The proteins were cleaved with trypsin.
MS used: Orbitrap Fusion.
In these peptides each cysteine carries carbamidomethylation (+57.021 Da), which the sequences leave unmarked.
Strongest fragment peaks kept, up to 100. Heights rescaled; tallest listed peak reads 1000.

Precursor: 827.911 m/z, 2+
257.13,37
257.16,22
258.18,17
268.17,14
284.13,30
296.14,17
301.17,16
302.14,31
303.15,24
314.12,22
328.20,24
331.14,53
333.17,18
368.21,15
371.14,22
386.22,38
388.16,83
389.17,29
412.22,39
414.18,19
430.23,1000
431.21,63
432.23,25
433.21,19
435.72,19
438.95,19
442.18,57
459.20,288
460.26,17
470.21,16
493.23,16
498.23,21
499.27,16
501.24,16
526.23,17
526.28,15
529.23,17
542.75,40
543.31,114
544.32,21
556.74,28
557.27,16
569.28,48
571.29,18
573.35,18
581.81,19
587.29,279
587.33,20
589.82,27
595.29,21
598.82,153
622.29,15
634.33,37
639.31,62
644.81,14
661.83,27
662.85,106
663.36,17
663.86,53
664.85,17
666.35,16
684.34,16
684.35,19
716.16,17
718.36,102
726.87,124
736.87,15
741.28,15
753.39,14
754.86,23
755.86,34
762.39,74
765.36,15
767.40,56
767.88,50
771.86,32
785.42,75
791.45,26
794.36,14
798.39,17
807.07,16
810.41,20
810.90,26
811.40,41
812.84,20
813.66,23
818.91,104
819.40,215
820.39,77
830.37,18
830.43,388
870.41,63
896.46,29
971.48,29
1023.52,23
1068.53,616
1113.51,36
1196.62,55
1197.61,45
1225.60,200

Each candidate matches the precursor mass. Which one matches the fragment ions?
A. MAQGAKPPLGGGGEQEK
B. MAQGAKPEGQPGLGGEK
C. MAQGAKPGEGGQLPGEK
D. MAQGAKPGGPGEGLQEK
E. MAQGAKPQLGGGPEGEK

Option C, MAQGAKPGEGGQLPGEK.

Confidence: almost certain
Labelled peaks:
  333.17 y3+
  430.23 y4+
  543.31 y5+
  785.42 y8+
  971.48 y10+
  1068.53 y11+
  1196.62 y12+
  598.82 y12++
  634.33 y13++
  662.85 y14++
  726.87 y15++
  762.39 y16++
  331.14 b3+
  388.16 b4+
  459.20 b5+
  587.29 b6+
  684.35 b7+
  870.41 b9+
  1225.60 b13+
  661.83 b14++
  754.86 b16++
  412.22 y4-H2O+
  526.28 y5-NH3+
  767.40 y8-H2O+
  896.46 y9-H2O+
  589.82 y12-H2O++
  718.36 y15-NH3++
  753.39 y16-H2O++
  314.12 b3-NH3+
  371.14 b4-NH3+
  442.18 b5-NH3+
  569.28 b6-H2O+
  666.35 b7-H2O+
  303.15 a3+
  431.21 a5+
  1197.61 a13+
  818.91 precursor-H2O++
  819.40 precursor-NH3++
  257.16 int GAK
  268.17 int LPG
  526.23 int PGEGGQ